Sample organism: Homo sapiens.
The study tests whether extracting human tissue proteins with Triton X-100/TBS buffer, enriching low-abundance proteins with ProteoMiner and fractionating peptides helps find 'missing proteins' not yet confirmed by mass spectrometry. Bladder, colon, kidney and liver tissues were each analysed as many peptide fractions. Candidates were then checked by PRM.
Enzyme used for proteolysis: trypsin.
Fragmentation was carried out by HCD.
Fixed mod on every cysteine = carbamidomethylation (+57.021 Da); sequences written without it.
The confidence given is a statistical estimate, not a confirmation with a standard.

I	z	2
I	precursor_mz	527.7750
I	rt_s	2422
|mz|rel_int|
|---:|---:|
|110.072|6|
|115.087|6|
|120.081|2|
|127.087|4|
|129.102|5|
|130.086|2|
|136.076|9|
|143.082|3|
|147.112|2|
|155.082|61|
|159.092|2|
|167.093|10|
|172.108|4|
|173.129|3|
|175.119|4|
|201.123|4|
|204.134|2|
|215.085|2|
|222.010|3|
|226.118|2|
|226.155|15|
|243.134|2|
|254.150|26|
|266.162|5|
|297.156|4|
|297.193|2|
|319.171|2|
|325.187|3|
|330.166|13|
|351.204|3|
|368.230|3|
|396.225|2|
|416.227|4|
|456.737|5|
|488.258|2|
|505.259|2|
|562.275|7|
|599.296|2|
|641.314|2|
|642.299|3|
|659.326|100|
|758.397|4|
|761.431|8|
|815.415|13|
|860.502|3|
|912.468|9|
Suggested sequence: AAPGVPGWGSR
Probability: 99%
Modifications: none
Elemental formula: C47H71N15O13
Error: -0.1 ppm
Explained intensity: 74%
Bond coverage: 7 of 10
Source protein: Rab-interacting lysosomal protein (RILP, Q96NA2)
Residues: 6-16
Taxon: Homo sapiens
Measured neutral mass: 1053.535 Da
Peaks accounted for:
m/z 115.087: a2
m/z 127.087: PG-CO internal
m/z 143.082: b2
m/z 155.082: PG internal
m/z 159.092: imm(W)
m/z 175.119: y1
m/z 226.118: APG internal
m/z 254.150: PGV internal
m/z 297.156: b4
m/z 319.171: y3
m/z 325.187: APGV internal
m/z 330.166: y6²⁺
m/z 351.204: PGVP internal
m/z 368.230: a5
m/z 396.225: b5
m/z 456.737: y9²⁺
m/z 562.275: y5
m/z 641.314: y6-H2O
m/z 642.299: y6-NH3
m/z 659.326: y6
m/z 758.397: y7
m/z 815.415: y8
m/z 912.468: y9